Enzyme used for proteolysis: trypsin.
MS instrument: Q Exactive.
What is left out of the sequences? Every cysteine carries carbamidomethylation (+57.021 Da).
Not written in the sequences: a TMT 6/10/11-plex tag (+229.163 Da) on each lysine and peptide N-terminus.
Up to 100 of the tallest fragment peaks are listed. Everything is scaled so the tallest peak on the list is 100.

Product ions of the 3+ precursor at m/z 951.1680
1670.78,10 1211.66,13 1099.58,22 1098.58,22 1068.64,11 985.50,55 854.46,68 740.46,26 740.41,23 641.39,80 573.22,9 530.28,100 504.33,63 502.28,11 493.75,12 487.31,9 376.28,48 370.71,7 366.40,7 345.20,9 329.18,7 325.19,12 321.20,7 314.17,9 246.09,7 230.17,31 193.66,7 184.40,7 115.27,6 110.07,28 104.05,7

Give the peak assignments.
y1 +K 376.28; y2 +Q 504.33; y3 +H 641.39; y3^2 321.20; y4 +V 740.46; y7 +TNL 1068.64; b1 +D 345.20; b3 +GQ 530.28; b5 +PL 740.41; b6 +N 854.46; b7 +M 985.50; b8 +I 1098.58; b9 +L 1211.66; b14 1670.78; y2-NH3 487.31; a3 502.28; int(NM) 246.09; int(PLN) 325.19; int(LTN) 329.18; M immonium 104.05; H immonium 110.07; tag ion 230.17; b8 M+1 1099.58

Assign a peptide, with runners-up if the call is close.
DGQPLNMILDDGGDLTNLVHQK
Reliability: 99%

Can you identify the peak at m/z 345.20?
Identity of m/z 345.20: b1 - the first residue (D), charge 1+.

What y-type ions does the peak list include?
y1, y2, y3, y4 and y7.

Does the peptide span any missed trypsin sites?
Zero missed sites.